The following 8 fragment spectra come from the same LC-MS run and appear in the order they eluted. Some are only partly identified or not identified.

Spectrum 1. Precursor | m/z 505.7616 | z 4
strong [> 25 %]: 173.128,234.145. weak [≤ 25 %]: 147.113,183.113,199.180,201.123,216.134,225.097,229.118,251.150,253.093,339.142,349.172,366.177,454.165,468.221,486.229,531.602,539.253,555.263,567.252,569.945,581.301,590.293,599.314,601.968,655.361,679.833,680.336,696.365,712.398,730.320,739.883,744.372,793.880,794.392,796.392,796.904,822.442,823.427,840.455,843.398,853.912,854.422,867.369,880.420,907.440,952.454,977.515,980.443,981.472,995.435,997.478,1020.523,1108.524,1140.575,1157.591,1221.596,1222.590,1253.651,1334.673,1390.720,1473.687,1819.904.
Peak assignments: y1 147.113 | y2 234.145 | y3 349.172 | y4 486.229 | y5 599.314 | y6 712.398 | y7 840.455 | y8 977.515 | y9 1140.575 | y10 1253.651 | y11 1390.720 | y13(3+) 531.602 | y14(2+) 853.912 | y15 1819.904 | b2 201.123 | y2-H2O 216.134 | y4-H2O 468.221 | y5-H2O 581.301 | y7-H2O 822.442 | y7-NH3 823.427 | b2-H2O 183.113 | a2 173.128 | SH internal 225.097 | HL internal 251.150 | HD internal 253.093 | LHD internal 366.177 | NN[+0.9840]SH internal 454.165
Call: SLLNN[+0.9840]SHLYHQILHDSK 0.50; or SLLN[+0.9840]NSHLYHQILHDSK 0.40
These differ only in where the modification sits.
From protein: Dihydrolipoyl dehydrogenase (SMACR_08297, A0A8S8ZJB7)
Species: Sordaria macrospora
Precursor neutral mass: 2019.017 Da

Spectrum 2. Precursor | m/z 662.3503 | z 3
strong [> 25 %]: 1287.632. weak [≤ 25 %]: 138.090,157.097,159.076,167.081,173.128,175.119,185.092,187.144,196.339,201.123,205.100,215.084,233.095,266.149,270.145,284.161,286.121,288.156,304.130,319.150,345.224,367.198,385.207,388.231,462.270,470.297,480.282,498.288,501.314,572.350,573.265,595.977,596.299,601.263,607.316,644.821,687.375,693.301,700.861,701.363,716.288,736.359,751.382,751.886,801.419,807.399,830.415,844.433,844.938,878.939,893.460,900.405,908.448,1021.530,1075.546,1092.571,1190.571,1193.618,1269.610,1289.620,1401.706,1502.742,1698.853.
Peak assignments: y1 175.119 | y3 388.231 | y4 501.314 | y5 572.350 | y6 687.375 | y9 1075.546 | y10 1190.571 | y11 1287.632 | y12(2+) 700.861 | y13(2+) 751.382 | y15(2+) 844.433 | b2 201.123 | b4 385.207 | y11-H2O 1269.610 | b4-H2O 367.198 | a2 173.128 | PS-CO internal 157.097 | PS-H2O internal 167.081 | PS internal 185.092 | PSV-H2O internal 266.149 | SVT-H2O internal 270.145 | PSV internal 284.161 | SVT internal 288.156 | PSVTI internal 498.288 | PDD[-18.0106]KY internal 601.263 | PDD[-18.0106]KYD internal 716.288
Call: VTPSVTIPDD[-18.0106]KYDALVNR 0.75; or VTPSVTIPD[-18.0106]DKYDALVNR 0.10
These differ only in where the modification sits.
From protein: Malate dehydrogenase (SMACR_07106, A0A8S8ZPP0)
Species: Sordaria macrospora
Precursor neutral mass: 1984.029 Da

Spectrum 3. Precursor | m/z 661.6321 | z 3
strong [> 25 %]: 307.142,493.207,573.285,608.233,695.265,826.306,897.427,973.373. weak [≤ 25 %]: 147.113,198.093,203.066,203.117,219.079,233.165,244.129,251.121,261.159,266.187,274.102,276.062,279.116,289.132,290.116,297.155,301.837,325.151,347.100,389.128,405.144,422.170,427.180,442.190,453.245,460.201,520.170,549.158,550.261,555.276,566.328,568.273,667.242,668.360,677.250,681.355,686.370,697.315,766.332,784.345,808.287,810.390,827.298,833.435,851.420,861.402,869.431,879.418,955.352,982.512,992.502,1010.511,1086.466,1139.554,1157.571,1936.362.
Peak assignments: y1 147.113 | y2 307.142 | y3 422.170 | y4 493.207 | y5 608.233 | y6 695.265 | y7 826.306 | y8 973.373 | y9 1086.466 | b4 325.151 | b5 453.245 | b6 568.273 | b7 697.315 | b8 784.345 | b9 897.427 | b10 1010.511 | b11 1157.571 | y2-H2O 289.132 | y2-NH3 290.116 | y3-NH3 405.144 | y6-H2O 677.250 | y7-H2O 808.287 | b6-H2O 550.261 | b8-H2O 766.332 | b10-H2O 992.502 | a4 297.155 | a9 869.431 | a10 982.512 | SD internal 203.066 | MS internal 219.079 | LF-CO internal 233.165 | KD internal 244.129 | FM-CO internal 251.121 | LF internal 261.159 | SDA internal 274.102 | DC[+57.0215] internal 276.062 | FM internal 279.116 | ADC[+57.0215] internal 347.100 | SDAD internal 389.128 | KDES internal 460.201
Call: AN[-17.0265]GVKDESILFMSDADC[+57.0215]K 0.55
Precursor neutral mass: 1981.874 Da

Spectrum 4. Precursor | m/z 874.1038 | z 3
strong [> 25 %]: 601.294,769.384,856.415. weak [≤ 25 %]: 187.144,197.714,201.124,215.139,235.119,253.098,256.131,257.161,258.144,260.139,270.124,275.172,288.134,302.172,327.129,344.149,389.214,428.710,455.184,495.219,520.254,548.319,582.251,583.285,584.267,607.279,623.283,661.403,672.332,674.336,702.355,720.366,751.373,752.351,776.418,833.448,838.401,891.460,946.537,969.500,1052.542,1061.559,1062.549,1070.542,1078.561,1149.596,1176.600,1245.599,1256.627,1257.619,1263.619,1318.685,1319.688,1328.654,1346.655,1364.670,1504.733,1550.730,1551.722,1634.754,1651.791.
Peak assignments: y2 275.172 | y3 389.214 | y5 601.294 | y6 672.332 | y7 769.384 | y8 856.415 | y8(2+) 428.710 | y9 969.500 | y10 1070.542 | y11 1256.627 | b5 520.254 | b6 607.279 | b7 720.366 | b8 833.448 | b9 946.537 | b10 1061.559 | b11 1176.600 | b12 1263.619 | b13 1364.670 | b14 1550.730 | b15 1651.791 | y2-H2O 257.161 | y5-NH3 584.267 | y7-NH3 752.351 | y8-H2O 838.401 | y10-H2O 1052.542 | b7-H2O 702.355 | b12-H2O 1245.599 | b13-H2O 1346.655 | a3 258.144 | TL-CO internal 187.144 | SI internal 201.124 | TL internal 215.139 | PH internal 235.119 | SPA internal 256.131 | TW-CO internal 260.139 | TW-H2O internal 270.124 | TW internal 288.134 | TLS internal 302.172 | PN[+0.9840]N internal 327.129 | PAPN[+0.9840]N internal 495.219 | PHSIL internal 548.319 | PHSILL internal 661.403 | b14+i 1551.722
Call: GDLPHSILLDDSTWTLSPAPN[+0.9840]NQK 0.70; or GDLPHSILLDDSTWTLSPAPNN[+0.9840]QK 0.20
These differ only in where the modification sits.
From protein: Nuclear movement protein nudC (SMACR_05775, A0A8S8ZL94)
Species: Sordaria macrospora
Precursor neutral mass: 2619.290 Da

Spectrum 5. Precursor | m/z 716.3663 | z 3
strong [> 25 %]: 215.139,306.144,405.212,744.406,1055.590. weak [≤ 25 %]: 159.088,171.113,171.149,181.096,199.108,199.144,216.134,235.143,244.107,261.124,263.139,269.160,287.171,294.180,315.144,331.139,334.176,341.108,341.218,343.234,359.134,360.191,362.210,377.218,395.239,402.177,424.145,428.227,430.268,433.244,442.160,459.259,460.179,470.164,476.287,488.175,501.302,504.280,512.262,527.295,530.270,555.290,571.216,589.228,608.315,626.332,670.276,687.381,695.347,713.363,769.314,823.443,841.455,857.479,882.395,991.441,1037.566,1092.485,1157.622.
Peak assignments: y2 215.139 | y3 343.234 | y4 430.268 | y5 501.302 | y6 687.381 | y7 744.406 | y8 857.479 | y10 1055.590 | b3 306.144 | b4 405.212 | b5 504.280 | b10 991.441 | a4 377.218 | a5 476.287 | LG internal 171.113 | VV-CO internal 171.149 | TP-H2O internal 181.096 | TP internal 199.108 | VV internal 199.144 | SK internal 216.134 | YV-CO internal 235.143 | GW internal 244.107 | YV internal 263.139 | ASK-H2O internal 269.160 | ASK internal 287.171 | GWA internal 315.144 | AYV internal 334.176 | N[-17.0265]GGE internal 341.108 | FN[-17.0265]GG internal 359.134 | YVV internal 362.210 | GWAS internal 402.177 | LGWA internal 428.227 | AYVV internal 433.244 | PTLGW internal 555.290 | PTLGWA internal 626.332
Call: AAYVVFN[-17.0265]GGETPTLGWASKPV 0.70
Precursor neutral mass: 2146.077 Da

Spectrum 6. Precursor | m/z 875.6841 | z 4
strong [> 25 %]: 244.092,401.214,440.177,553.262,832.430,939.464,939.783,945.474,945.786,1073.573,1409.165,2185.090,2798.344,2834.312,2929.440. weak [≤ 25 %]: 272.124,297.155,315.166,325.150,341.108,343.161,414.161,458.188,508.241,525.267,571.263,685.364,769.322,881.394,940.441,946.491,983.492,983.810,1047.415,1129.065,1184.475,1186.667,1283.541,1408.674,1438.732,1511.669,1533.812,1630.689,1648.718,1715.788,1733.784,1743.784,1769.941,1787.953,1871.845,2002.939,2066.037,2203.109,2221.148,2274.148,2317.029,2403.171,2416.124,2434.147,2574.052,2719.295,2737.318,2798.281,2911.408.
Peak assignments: no ion series assigned
Call: none found
Precursor neutral mass: 3498.707 Da

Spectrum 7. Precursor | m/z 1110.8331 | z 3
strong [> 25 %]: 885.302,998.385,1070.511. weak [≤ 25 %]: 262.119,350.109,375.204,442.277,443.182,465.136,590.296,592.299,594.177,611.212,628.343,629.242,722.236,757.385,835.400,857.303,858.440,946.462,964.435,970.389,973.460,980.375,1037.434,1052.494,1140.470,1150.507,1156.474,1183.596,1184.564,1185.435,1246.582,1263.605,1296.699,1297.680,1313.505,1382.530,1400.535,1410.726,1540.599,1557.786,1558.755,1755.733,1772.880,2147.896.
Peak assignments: y4 442.277 | y6 628.343 | y7 757.385 | y8 858.440 | y9 973.460 | y10 1070.511 | y11 1183.596 | y11(2+) 592.299 | y13 1410.726 | y14 1557.786 | y17 1772.880 | b3 350.109 | b4 465.136 | b5 594.177 | b6 722.236 | b7 885.302 | b8 998.385 | b10 1313.505 | b11 1400.535 | b19 2147.896 | y10-H2O 1052.494 | b8-H2O 980.375 | b11-H2O 1382.530 | b13-H2O 1540.599 | a7 857.303 | a8 970.389 | FN internal 262.119 | FNI internal 375.204 | PDTEGE internal 629.242
Call: HN[-17.0265]DDEQYIWESSAGGTFNIIPDTEGEPLGR 0.70
Precursor neutral mass: 3329.477 Da

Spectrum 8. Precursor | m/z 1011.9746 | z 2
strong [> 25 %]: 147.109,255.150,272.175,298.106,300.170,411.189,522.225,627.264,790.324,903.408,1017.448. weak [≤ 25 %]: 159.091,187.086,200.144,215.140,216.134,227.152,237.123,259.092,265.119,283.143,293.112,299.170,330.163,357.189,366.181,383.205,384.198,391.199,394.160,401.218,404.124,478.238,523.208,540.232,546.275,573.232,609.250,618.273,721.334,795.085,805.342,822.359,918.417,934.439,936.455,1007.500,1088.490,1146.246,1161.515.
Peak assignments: y2 298.106 | y3 411.189 | y4 540.232 | y5 627.264 | y6 790.324 | y7 903.408 | y8 1017.448 | y9 1088.490 | b2 300.170 | b3 401.218 | b6 822.359 | y3-NH3 394.160 | y4-H2O 522.225 | y4-NH3 523.208 | y5-H2O 609.250 | y12-H2O(2+) 721.334 | b3-H2O 383.205 | b4-H2O 546.275 | a2 272.175 | LT internal 215.140 | TY-CO internal 237.123 | EE internal 259.092 | TY internal 265.119 | YE internal 293.112 | LAN internal 299.170 | SEL internal 330.163 | NLY internal 391.199 | Imm-W 159.091
Call: WLTYEELANLYSELC[+47.9847]K 0.85
Mods: trioxidation on C15
Elemental formula: C91H135N19O31S
From protein: Enolase (SMACR_00379, A0A8S8ZQ61)
Species: Sordaria macrospora
Precursor neutral mass: 2021.935 Da
Residues the ladder does not order: W1-L2, Y4-E6, C15-K16

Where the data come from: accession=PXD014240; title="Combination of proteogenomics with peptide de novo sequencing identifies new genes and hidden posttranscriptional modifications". Species of origin: Sordaria macrospora. Mycelium ground in liquid nitrogen, buffer extraction, ethanol precipitation, trypsin or GluC digestion; fractionated peptides on Ultimate 3000 nanoLC with Q Exactive HF, or unfractionated on Orbitrap Fusion Lumos for label-free quantification and PRM; PEAKS searches. Recorded for this sample: strain: R19027 (wild type); genotype: wild type; genome: PRJNA391581; material: mycelium; time: 7 days; medium: BMM liquid medium; method: trypsin digestion, pH 8. The proteins underwent trypsin digestion.